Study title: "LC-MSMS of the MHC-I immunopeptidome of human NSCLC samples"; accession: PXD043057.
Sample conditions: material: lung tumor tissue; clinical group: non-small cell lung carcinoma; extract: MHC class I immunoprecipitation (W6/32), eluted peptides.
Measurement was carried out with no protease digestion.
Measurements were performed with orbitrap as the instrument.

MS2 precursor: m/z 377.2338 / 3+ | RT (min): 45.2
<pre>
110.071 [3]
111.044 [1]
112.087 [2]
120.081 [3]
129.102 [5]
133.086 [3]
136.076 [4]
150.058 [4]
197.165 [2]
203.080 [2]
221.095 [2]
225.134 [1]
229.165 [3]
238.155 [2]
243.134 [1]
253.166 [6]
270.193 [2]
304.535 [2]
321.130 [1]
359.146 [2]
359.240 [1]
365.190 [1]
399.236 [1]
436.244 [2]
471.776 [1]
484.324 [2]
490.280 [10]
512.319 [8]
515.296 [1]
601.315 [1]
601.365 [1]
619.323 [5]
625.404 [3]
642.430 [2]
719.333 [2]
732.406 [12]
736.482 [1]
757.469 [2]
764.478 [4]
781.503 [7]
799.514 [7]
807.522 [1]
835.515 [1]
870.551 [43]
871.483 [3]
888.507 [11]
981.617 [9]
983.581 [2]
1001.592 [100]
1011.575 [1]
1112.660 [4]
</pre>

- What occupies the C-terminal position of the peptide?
  Methionine, written M.

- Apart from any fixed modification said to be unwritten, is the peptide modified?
  No.

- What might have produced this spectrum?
  * KLRLEIRAM - firm, 99%

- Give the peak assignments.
  112.09 (Imm-R-NH3) | 150.06 (y1) | 221.10 (y2) | 243.13 (int. LE) | 270.19 (int. LR) | 399.24 (int. RLE) | 436.24 (y7-NH3^2+) | 490.28 (y4) | 512.32 (int. LRLE) | 601.32 (y5-H2O) | 619.32 (y5) | 732.41 (y6) | 871.48 (y7-NH3) | 888.51 (y7) | 983.58 (y8-H2O) | 1001.59 (y8)

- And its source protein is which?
  Vacuolar protein sorting-associated protein 28 homolog (VPS28, Q9UK41), residues 142 to 150.

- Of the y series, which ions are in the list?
  y1, y2, y4, y5, y6, y7 and y8.

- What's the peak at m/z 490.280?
  The peak at m/z 490.280 is assigned to y4, which represents the last 4 residues (IRAM), charge 1+.

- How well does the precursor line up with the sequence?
  m/z (calc) = 377.2340; error = -0.5 ppm.